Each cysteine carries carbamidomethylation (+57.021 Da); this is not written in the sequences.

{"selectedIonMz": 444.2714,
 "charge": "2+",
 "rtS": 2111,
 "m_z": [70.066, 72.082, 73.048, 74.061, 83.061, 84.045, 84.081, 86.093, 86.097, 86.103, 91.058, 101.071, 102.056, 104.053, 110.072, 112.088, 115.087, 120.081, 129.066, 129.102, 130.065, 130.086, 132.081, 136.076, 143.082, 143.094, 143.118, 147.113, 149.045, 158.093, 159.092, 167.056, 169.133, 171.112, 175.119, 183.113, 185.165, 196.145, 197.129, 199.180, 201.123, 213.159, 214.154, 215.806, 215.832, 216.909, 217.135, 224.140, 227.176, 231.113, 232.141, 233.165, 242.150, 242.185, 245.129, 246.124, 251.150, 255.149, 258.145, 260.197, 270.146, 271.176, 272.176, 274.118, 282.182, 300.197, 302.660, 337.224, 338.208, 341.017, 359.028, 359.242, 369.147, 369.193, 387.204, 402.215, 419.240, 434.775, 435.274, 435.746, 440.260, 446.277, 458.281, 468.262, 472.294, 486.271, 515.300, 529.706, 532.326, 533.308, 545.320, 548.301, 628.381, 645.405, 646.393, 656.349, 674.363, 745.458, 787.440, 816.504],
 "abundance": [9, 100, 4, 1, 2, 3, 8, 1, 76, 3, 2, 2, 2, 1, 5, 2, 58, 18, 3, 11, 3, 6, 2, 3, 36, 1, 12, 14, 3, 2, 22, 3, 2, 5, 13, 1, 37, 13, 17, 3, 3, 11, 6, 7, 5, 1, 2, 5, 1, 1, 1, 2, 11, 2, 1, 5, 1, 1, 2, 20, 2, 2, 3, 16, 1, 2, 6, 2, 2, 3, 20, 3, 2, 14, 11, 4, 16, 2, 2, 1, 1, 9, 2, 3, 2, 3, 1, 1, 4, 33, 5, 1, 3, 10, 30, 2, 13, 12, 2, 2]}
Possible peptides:
#1 AAVLSWLK 0.99
Calculated monoisotopic mass: 886.5276 Da
Mass error: +0.7 ppm
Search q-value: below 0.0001
Protein match: Leukotriene A 4 hydrolase (EmuJ_000972400, A0A068YFE2)
Position in protein: 415-422
Measured neutral mass: 886.528 Da
Identified fragments: immonium V at 72.08, immonium K-NH3 at 84.08, immonium L/I at 86.10, a2 at 115.09, y1-H2O at 129.10, y1-NH3 at 130.09, b2 at 143.08, int(AV-CO) at 143.12, y1 at 147.11, immonium W at 159.09, int(AV) at 171.11, int(LS-H2O) at 183.11, int(VL-CO) at 185.17, int(LS) at 201.12, int(VL) at 213.16, a3 at 214.15, b3-H2O at 224.14, b3 at 242.15, y2-H2O at 242.19, int(SW-CO) at 246.12, y2 at 260.20, int(SW) at 274.12, b4-H2O at 337.22, int(LSW-H2O) at 369.19, int(LSW) at 387.20, y3 at 446.28, int(VLSW) at 486.27, y4-H2O at 515.30, y4 at 533.31, y5-H2O at 628.38, y5 at 646.39, y6 at 745.46, y7 at 816.50

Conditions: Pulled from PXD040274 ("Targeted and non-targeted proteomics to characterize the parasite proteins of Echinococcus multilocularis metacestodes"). The sample was taken from Echinococcus multilocularis. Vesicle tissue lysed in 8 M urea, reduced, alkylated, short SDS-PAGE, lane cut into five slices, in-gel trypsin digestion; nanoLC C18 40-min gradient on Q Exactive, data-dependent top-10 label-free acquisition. Experimental condition: material: metacestode vesicle tissue; method: nanoLC C18, Q Exactive, data-dependent label-free. Protease used: trypsin. Acquired with HCD fragmentation.